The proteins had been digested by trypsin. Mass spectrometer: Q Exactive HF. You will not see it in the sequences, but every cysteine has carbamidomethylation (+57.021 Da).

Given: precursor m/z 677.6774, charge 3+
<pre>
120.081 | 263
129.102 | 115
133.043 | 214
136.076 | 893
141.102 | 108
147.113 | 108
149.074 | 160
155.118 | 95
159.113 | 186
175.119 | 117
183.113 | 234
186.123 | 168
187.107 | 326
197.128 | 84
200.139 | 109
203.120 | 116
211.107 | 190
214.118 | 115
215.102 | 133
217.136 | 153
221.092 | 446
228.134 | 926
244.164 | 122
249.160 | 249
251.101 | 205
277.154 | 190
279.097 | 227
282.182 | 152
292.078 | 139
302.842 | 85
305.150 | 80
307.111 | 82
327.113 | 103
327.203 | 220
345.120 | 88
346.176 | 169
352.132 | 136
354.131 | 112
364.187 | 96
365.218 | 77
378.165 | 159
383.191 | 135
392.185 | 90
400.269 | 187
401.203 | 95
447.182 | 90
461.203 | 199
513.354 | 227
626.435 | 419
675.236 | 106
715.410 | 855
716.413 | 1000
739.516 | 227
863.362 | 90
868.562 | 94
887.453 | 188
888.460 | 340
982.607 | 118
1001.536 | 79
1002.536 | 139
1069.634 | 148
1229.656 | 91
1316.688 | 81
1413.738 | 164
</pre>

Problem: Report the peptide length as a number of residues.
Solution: It contains 17 residues.

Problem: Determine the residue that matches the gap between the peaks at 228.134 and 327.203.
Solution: Taking the difference yields 99.069, in agreement with valine (V), residue mass 99.068.

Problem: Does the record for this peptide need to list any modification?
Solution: None.

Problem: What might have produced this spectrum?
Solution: LNVMCPSCSNEIIIRPK
Probability: 99%

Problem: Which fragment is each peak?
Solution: 129.102 [y1-H2O+] | 133.043 [imm(C(cam))] | 147.113 [y1+] | 200.139 [a2+] | 211.107 [b2-NH3+] | 228.134 [b2+] | 244.164 [y2+] | 327.113 [internal CPS-H2O] | 327.203 [b3+] | 345.120 [internal CPS] | 400.269 [y3+] | 513.354 [y4+] | 626.435 [y5+] | 675.236 [internal PSCSNE] | 739.516 [y6+] | 868.562 [y7+] | 982.607 [y8+] | 1069.634 [y9+] | 1229.656 [y10+] | 1316.688 [y11+] | 1413.738 [y12+]

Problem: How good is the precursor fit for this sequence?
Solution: By calculation the m/z is 677.6777, which means an error of -0.4 ppm.

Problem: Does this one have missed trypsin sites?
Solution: None present.